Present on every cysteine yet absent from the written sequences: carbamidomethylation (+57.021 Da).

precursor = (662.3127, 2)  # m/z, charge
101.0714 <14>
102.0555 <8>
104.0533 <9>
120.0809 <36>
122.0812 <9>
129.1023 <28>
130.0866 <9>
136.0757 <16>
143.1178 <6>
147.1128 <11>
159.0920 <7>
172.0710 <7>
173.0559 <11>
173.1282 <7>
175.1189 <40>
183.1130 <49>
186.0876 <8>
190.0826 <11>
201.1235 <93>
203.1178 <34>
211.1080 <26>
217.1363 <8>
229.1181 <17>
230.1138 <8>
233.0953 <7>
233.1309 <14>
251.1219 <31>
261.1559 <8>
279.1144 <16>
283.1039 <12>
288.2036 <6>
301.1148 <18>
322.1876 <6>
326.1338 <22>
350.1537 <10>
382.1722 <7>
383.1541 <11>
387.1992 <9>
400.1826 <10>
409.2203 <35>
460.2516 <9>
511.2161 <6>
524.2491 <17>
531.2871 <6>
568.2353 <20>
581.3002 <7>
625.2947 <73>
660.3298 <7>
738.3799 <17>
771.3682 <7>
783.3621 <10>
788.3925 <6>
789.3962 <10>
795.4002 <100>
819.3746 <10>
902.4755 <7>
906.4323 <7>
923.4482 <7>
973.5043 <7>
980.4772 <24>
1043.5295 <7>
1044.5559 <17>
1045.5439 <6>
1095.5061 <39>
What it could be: {"EVDGQGITDSFR": 0.50, "EVDGQGLTDSFR": 0.50}
Observed mass: 1322.611 Da
Fragment matches (first sequence):
795.4002 → y7
201.1235 → a2
625.2947 → y5
175.1189 → y1
1095.5061 → y10
120.0809 → immonium F
409.2203 → y3
211.1080 → b2-H2O
980.4772 → y9
326.1338 → b3-H2O
568.2353 → b6-H2O
301.1148 → internal-DGQ
524.2491 → y4
738.3799 → y6
229.1181 → b2
101.0714 → immonium Q
173.0559 → internal-DG
383.1541 → b4-H2O
400.1826 → internal-VDGQ
186.0876 → internal-GQ
102.0555 → a1
906.4323 → y8-NH3
511.2161 → b5-H2O
322.1876 → y2
Likely also present: FMAALQEAAQNK, charge 2, m/z 661.33; its peaks: y1 147.1128, y2 261.1559, b2 279.1144, b3 350.1537, y4 460.2516, y5 531.2871, y6 660.3298, y7 788.3925

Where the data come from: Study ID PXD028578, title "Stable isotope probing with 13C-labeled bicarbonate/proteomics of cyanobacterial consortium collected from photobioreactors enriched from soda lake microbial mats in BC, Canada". The sample material stems from Phormidium sp. OSCR. Sample details: material: cell pellet; treatment: 13C-bicarbonate (2% 13C); setting: stirred photobioreactor, 16:8 h light:dark. Proteins were digested with trypsin. The instrument was Q Exactive, and the fragmentation method was HCD.